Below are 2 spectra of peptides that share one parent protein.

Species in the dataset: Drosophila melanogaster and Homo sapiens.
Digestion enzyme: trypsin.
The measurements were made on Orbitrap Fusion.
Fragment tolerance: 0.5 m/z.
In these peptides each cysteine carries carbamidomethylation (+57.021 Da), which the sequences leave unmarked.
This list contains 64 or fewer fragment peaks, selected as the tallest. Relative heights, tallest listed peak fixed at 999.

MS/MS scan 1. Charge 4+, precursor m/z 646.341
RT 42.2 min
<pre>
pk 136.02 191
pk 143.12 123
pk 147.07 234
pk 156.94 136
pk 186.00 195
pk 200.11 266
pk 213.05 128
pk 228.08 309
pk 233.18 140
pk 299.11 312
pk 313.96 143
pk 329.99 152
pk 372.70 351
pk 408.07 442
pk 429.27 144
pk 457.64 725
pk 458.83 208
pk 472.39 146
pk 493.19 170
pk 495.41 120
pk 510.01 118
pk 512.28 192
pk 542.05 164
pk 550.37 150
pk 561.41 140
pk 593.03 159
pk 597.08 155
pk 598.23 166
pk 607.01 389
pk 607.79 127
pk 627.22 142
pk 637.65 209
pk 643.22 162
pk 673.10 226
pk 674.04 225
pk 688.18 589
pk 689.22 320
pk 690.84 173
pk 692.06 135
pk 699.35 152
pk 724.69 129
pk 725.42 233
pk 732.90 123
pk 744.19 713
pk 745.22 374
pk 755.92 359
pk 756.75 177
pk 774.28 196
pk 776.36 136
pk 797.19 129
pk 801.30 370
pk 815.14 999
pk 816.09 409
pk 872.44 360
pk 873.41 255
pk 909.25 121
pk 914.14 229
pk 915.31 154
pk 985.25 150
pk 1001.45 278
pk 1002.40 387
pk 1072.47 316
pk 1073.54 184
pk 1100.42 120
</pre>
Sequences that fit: {"HEEGGYAAVANIANLAEALTDIVIK": 0.99}
Marked peaks: 147.07 -> y1; 688.18 -> y6; 801.30 -> y7; 872.44 -> y8; 1001.45 -> y9; 1072.47 -> y10; 510.01 -> b5; 673.10 -> b6; 744.19 -> b7; 372.70 -> b7(2+); 815.14 -> b8; 408.07 -> b8(2+); 914.14 -> b9; 457.64 -> b9(2+); 985.25 -> b10; 493.19 -> b10(2+); 550.37 -> b11(2+); 607.01 -> b12(2+); 699.35 -> b14(2+); 755.92 -> b15(2+); 797.19 -> b8-18; 136.02 -> immonium Y; 689.22 -> y6 13C; 745.22 -> b7 13C; 816.09 -> b8 13C; 873.41 -> y8 13C; 915.31 -> b9 13C; 1073.54 -> y10 13C

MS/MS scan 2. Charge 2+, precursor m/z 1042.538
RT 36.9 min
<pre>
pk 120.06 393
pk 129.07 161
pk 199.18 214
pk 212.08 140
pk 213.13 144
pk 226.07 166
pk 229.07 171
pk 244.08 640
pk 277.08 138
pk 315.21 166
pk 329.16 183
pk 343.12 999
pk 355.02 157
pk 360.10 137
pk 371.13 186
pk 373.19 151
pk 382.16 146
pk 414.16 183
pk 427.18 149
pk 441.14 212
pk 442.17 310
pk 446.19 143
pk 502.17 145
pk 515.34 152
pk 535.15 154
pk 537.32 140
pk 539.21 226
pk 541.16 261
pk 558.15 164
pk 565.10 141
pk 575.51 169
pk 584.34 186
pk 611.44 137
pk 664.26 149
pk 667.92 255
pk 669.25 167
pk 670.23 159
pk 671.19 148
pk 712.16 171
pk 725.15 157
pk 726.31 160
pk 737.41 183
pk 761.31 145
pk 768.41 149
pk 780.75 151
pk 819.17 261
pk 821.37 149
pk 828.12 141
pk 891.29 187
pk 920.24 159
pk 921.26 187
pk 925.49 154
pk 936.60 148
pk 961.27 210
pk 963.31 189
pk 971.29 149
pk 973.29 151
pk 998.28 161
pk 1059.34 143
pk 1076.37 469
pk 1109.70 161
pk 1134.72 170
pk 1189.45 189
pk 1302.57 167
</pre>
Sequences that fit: {"NEVVVQLDESPIEWWLK": 0.99}
Marked peaks: 446.19 -> y3; 761.31 -> y5; 971.29 -> y7; 1302.57 -> y10; 244.08 -> b2; 343.12 -> b3; 442.17 -> b4; 541.16 -> b5; 669.25 -> b6; 129.07 -> y1-18; 226.07 -> b2-18; 315.21 -> a3; 414.16 -> a4

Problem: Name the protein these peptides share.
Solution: DREF transcription factor (Dref, O96083, Drosophila melanogaster).

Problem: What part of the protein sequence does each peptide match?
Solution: HEEGGYAAVANIANLAEALTDIVIK (211-235), NEVVVQLDESPIEWWLK (634-650).

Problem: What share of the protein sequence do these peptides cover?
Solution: The coverage comes to 42 of 709 residues, or 6%.